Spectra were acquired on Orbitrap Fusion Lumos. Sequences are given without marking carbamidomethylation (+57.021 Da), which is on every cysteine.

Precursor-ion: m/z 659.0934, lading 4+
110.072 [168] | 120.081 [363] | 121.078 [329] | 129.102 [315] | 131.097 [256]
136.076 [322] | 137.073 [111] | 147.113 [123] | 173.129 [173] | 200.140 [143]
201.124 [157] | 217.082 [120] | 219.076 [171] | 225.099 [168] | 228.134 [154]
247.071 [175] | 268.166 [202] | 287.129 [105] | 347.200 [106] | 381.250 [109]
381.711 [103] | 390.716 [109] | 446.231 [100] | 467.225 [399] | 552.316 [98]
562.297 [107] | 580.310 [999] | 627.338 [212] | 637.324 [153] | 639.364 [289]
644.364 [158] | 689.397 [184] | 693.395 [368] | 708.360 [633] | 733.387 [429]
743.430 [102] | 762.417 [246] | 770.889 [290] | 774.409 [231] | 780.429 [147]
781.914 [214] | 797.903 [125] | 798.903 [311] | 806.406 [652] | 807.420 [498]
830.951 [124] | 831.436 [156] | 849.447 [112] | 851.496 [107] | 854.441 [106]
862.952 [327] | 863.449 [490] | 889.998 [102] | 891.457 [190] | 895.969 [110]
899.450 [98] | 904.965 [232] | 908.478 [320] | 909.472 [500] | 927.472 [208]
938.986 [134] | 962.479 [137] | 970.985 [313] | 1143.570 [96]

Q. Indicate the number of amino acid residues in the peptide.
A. It contains 23 residues.

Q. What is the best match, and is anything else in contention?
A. HSLEILSELATRDPYTVAM[+15.9949]TLEK (confidence 0.99)

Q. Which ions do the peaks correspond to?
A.
110.072: Imm-H
129.102: y1-H2O
136.076: Imm-Y
147.113: y1
173.129: int. SL-CO
201.124: int. SL
217.082: int. SE
219.076: int. AM[+15.9949]
225.099: b2
347.200: b6++
381.711: b7-H2O++
390.716: b7++
446.231: b8-H2O++
467.225: b4
552.316: a5
562.297: b5-H2O
580.310: b5
637.324: y5
644.364: y6-CH4SO
693.395: b6
708.360: y6
733.387: b13++
743.430: y7-CH4SO
762.417: b7-H2O
770.889: y13++
774.409: y14-CH4SO++
780.429: b7
781.914: b14++
806.406: y14++
830.951: y15-CH4SO++
854.441: b15-H2O++
862.952: y15++
863.449: b15++
891.457: b8-H2O
904.965: b16-H2O++
908.478: y8
909.472: b8
927.472: y16++
938.986: y17-CH4SO++
962.479: y17-NH3++
970.985: y17++

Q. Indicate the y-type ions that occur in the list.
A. y1, y5, y6, y8, y13, y14, y15, y16 and y17.

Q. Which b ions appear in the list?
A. b2, b4, b5, b6, b7, b8, b13, b14 and b15.

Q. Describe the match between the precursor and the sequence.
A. theoretical_mz=659.0927; error=+1.0 ppm.

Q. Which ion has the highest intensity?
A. m/z 580.310 is identified as b5, representing the first 5 residues (HSLEI), charge 1+.